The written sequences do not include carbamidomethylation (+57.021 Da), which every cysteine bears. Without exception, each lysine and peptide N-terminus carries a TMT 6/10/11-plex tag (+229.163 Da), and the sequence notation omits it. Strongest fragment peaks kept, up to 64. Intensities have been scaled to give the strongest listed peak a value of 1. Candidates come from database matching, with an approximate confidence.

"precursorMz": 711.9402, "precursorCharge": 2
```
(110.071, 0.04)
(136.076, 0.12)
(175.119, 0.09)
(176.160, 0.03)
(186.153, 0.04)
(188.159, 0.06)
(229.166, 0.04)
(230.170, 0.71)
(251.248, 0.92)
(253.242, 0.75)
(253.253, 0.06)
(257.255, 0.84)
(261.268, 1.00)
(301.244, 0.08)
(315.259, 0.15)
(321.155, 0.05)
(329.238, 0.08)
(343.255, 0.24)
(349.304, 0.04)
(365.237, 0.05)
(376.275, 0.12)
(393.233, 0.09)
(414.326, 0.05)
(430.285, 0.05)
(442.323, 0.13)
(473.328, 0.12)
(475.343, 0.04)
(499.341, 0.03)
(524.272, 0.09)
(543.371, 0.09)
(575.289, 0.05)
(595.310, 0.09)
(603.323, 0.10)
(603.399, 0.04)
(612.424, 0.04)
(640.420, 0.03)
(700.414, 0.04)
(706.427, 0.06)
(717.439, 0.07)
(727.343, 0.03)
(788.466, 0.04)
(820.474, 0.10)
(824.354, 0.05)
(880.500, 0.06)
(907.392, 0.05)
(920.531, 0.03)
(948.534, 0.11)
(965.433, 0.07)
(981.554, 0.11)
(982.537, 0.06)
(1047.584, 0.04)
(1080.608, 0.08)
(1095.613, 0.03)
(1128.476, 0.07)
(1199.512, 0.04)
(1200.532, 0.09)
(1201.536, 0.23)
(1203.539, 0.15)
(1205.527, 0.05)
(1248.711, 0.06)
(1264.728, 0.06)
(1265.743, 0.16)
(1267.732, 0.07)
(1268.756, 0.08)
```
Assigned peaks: 136.076 is immonium Y, 230.170 is intact tag, 315.259 is a1, 343.255 is b1, 376.275 is y1, 414.326 is a2, 442.323 is b2, 475.343 is y2, 543.371 is b3, 603.399 is y3, 700.414 is y4-NH3, 706.427 is b4, 717.439 is y4, 820.474 is b5, 880.500 is y5, 920.531 is a6, 948.534 is b6, 981.554 is y6, 1047.584 is b7, 1080.608 is y7
Proposed peptides: {"LVTYNQVK": "99%"}
Mods: only the fixed ones
Elemental formula: C60[13C]8H113N13[15N]2O17
Matched intensity: 28%
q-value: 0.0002
Protein match: Tryptophan--tRNA ligase, cytoplasmic (MGAL_10B020773, A0A8B6D767)
Position in protein: 197-204
Protein's organism: Mytilus galloprovincialis

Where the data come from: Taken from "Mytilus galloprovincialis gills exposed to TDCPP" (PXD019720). The sample derives from Mytilus galloprovincialis. Sample details: run type: fraction series; material: gills; mixed conditions: control, solvent control (acetone) and TDCPP 10 µg/L at 7 and 28 days; extract: high pH reversed-phase peptide fraction; fraction: fraction 7. Peptides were produced with trypsin as the protease. The instrument in this experiment was LTQ Orbitrap Elite.